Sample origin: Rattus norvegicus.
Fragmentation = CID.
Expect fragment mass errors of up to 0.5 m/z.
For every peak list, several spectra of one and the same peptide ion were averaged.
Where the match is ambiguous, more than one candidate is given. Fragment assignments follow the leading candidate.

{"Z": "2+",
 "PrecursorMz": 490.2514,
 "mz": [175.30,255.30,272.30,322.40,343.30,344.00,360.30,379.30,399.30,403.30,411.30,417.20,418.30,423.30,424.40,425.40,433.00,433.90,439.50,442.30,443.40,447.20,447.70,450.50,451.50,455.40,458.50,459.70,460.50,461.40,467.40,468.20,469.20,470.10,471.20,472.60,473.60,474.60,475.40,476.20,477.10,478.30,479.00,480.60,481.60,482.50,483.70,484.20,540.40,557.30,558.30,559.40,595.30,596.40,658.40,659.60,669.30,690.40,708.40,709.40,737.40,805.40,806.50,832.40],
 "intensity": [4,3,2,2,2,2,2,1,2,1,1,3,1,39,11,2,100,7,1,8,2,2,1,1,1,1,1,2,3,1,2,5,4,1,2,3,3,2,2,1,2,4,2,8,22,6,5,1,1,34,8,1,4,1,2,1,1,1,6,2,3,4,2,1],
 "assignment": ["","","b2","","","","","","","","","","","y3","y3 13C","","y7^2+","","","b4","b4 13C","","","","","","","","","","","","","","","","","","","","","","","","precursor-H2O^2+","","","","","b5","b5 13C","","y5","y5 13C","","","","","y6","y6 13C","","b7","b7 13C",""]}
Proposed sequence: DRLGDTFR
Probability: 99%
Calculated monoisotopic mass: 978.4883 Da | Intensity explained: 68%